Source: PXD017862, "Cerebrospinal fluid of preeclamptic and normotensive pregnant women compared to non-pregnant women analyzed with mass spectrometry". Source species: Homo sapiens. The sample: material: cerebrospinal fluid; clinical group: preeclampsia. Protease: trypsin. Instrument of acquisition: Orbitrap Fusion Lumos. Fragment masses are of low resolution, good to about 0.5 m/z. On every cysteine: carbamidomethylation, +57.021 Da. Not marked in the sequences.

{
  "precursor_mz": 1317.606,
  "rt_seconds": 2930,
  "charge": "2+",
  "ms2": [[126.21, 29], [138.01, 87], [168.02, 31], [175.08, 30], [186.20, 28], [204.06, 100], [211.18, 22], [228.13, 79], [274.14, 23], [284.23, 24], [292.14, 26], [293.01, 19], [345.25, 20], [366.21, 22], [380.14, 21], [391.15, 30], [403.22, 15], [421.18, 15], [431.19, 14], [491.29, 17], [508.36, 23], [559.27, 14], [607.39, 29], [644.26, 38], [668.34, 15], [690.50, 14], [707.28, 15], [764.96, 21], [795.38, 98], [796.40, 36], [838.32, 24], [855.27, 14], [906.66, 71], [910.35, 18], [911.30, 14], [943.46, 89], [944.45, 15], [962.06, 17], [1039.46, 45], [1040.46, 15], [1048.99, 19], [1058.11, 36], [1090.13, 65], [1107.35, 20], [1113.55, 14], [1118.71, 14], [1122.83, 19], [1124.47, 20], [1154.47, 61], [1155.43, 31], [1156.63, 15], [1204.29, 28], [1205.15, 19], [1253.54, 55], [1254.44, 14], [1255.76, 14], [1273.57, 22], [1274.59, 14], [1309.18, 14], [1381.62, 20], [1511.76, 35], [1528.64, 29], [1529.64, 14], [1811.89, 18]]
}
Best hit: VQYESSEPADFKVDEDGMVYAVR
Reliability: high
Runners-up: none
Modifications: none | Calculated mass: 2633.1955 Da | Share of listed intensity explained: 49% | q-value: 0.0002 | Protein match: Cadherin-2 (CDH2, P19022) | Taxon: Homo sapiens
Fragment matches:
| m/z | ion |
|---|---|
| 175.08 | y1+ |
| 211.18 | b2-NH3+ |
| 228.13 | b2+ |
| 274.14 | y2+ |
| 345.25 | y3+ |
| 391.15 | b3+ |
| 491.29 | y4-NH3+ |
| 508.36 | y4+ |
| 607.39 | y5+ |
| 764.96 | y13++ |
| 795.38 | y7+ |
| 796.40 | y7+ isotope |
| 906.66 | y16++ |
| 910.35 | y8+ |
| 962.06 | y17-H2O++ |
| 1039.46 | y9+ |
| 1040.46 | y9+ isotope |
| 1048.99 | y19-H2O++ |
| 1058.11 | y19++ |
| 1113.55 | y20-H2O++ |
| 1154.47 | y10+ |
| 1155.43 | y10+ isotope |
| 1204.29 | y21++ |
| 1253.54 | y11+ |
| 1254.44 | y11+ isotope |
| 1381.62 | y12+ or b12+ |
| 1528.64 | y13+ |
| 1529.64 | y13+ isotope |
| 1811.89 | y16+ |